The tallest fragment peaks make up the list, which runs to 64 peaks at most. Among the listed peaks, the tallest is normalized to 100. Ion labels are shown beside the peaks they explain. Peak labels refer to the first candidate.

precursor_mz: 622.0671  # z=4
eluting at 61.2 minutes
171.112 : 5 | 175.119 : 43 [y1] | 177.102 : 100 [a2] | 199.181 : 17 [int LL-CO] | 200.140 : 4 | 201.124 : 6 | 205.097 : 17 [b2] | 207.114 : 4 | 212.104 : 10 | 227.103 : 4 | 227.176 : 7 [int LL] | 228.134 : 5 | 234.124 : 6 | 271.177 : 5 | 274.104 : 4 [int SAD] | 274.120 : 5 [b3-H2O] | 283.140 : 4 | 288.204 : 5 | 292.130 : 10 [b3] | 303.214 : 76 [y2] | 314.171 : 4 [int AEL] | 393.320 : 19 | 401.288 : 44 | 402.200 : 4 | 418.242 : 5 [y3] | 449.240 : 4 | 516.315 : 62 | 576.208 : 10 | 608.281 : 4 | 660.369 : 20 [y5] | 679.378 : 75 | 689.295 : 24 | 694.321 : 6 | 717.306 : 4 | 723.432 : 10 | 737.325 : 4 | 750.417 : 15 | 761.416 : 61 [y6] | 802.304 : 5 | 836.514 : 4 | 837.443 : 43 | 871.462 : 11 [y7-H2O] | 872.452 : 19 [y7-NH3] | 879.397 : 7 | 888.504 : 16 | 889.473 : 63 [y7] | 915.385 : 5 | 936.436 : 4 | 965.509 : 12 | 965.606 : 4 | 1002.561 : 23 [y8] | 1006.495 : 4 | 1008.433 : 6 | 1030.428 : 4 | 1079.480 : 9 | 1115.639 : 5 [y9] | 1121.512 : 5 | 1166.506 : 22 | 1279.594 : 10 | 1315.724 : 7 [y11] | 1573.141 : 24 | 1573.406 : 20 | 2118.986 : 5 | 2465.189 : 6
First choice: GFSADGVEGHNVAELLQTELDKR
Est. probability: 99%
Not ruled out: none in contention
PTMs: none
Elemental formula: C106H169N31O38
Share of listed intensity explained: 47%
Bond coverage: 11 of 22
Protein match: Hexokinase (Q26609)
Protein's organism: Schistosoma mansoni
Precursor neutral mass: 2484.239 Da
Looks chimeric with: IGC(+57.02)KDDPENFEEIHKQVVQSAYDIIR, charge 5, m/z 621.51; its peaks: 171.112 b2 | 288.204 y2 | 401.288 y3 | 516.315 y4 | 679.378 y5 | 689.295 b6 | 750.417 y6 | 837.443 y7 | 915.385 b8 | 965.509 y8

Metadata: The sample material stems from Schistosoma mansoni. Recorded for this sample: material: esophageal fragment; time: adult, 45 days after mouse infection. Protein digestion was performed with trypsin.